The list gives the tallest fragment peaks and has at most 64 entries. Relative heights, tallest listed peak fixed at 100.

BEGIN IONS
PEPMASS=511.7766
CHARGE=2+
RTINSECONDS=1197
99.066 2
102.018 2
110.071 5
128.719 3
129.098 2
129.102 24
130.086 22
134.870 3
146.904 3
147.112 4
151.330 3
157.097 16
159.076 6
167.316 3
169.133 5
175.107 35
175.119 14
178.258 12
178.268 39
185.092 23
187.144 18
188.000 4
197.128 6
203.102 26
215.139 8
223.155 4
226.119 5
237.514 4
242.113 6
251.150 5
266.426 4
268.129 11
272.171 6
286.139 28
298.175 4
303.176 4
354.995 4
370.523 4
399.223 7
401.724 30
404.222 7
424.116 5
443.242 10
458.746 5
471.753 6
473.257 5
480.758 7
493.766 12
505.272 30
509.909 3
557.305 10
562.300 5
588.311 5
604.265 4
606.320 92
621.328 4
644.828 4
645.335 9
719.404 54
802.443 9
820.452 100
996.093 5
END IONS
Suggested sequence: TTTLTTTQR
Match confidence: 99%
Modifications: none
Calculated monoisotopic mass: 1021.5404 Da
Precursor error: -1.7 ppm
Matched intensity: 62%
Bond coverage: 7 of 8
Precursor neutral mass: 1021.539 Da
Stretches of unproven order: none
Annotation: a2 at 175.107 | y1 at 175.119 | b2-H2O at 185.092 | TL-CO internal at 187.144 | TL-H2O internal at 197.128 | b2 at 203.102 | TL internal at 215.139 | b3-H2O at 286.139 | y2 at 303.176 | b4-H2O at 399.223 | y7-H2O^2 at 401.724 | y3 at 404.222 | y4 at 505.272 | y5-H2O at 588.311 | y5 at 606.320 | y6 at 719.404 | y7-H2O at 802.443 | y7 at 820.452

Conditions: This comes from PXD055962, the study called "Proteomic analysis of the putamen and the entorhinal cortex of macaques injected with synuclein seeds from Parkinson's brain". Sample conditions: organism: Papio (baboon). The sample was digested using trypsin. Spectra were recorded on Orbitrap Fusion Lumos using HCD fragmentation.